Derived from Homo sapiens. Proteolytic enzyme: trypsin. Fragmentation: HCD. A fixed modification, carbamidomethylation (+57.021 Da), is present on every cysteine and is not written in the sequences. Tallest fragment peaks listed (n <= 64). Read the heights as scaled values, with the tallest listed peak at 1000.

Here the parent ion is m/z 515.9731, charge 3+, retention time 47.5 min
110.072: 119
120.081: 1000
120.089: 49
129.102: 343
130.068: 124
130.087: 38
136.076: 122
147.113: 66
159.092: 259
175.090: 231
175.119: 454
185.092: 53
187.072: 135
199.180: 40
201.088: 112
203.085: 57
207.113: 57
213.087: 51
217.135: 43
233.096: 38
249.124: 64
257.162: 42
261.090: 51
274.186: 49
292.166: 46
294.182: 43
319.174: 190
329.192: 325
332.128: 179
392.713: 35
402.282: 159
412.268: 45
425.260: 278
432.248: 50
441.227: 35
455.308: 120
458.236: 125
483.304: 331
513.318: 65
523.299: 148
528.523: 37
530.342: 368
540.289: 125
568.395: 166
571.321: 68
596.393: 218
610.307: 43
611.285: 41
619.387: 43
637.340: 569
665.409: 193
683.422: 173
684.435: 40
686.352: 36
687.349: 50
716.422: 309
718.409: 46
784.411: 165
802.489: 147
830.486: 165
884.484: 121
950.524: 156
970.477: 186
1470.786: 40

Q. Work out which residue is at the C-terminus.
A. Arginine (R).

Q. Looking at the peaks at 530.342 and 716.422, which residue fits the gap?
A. Gap 186.080: tryptophan (W), residue mass 186.079.

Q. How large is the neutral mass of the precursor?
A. The value is 1544.897 Da, the product of (m/z − 1.00728) and 3.

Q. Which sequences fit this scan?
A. RAIAALSFWQKVR
Certainty: secure, 99%

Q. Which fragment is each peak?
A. 175.119 (y1+) | 274.186 (y2+) | 402.282 (y3+) | 530.342 (y4+) | 716.422 (y5+) | 432.248 (y6++) | 950.524 (y7+) | 412.268 (b4+) | 483.304 (b5+) | 596.393 (b6+) | 683.422 (b7+) | 830.486 (b8+) | 257.162 (y2-NH3+) | 513.318 (y4-NH3+) | 523.299 (y8-H2O++) | 665.409 (b7-H2O+) | 455.308 (a5+) | 568.395 (a6+) | 120.081 (imm(F)) | 159.092 (imm(W))
Likely co-fragmented peptide: MAEMIGEFPDLHR (3+, m/z 515.91): 203.085 (b2+) | 332.128 (b3+) | 425.260 (y3+) | 540.289 (y4+) | 637.340 (y5+) | 784.411 (y6+) | 970.477 (y8+)